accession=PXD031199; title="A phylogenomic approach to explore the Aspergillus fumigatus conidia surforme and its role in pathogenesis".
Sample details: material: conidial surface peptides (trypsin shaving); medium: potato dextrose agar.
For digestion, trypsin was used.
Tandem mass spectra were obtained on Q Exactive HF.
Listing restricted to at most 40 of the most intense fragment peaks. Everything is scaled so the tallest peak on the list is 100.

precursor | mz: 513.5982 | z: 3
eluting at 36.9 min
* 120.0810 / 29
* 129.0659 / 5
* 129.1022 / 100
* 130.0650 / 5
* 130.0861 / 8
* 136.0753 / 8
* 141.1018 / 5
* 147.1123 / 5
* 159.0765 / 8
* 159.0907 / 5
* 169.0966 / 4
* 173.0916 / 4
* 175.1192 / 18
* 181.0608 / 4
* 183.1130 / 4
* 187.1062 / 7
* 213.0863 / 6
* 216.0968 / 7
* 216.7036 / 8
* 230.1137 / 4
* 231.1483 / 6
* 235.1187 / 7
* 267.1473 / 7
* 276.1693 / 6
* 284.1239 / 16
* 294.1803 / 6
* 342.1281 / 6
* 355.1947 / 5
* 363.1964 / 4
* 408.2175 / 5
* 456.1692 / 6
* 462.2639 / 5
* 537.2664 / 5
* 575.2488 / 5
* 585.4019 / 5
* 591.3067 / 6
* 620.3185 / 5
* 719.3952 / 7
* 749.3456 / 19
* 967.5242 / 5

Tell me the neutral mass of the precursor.
The neutral mass is 1537.773 Da, from (m/z − 1.00728) × 3.

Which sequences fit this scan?
GAVSQETFKEVSTR
P(correct): 99%

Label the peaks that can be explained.
120.0810 (Imm-F), 129.0659 (b_2), 175.1192 (y_1), 276.1693 (y_2), 363.1964 (y_3), 462.2639 (y_4), 591.3067 (y_5), 719.3952 (y_6), 967.5242 (y_8)

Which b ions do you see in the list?
b2.

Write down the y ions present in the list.
y1, y2, y3, y4, y5, y6 and y8.

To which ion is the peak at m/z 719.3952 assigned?
Peak at m/z 719.3952, assigned y_6: the last 6 residues (KEVSTR), charge 1+.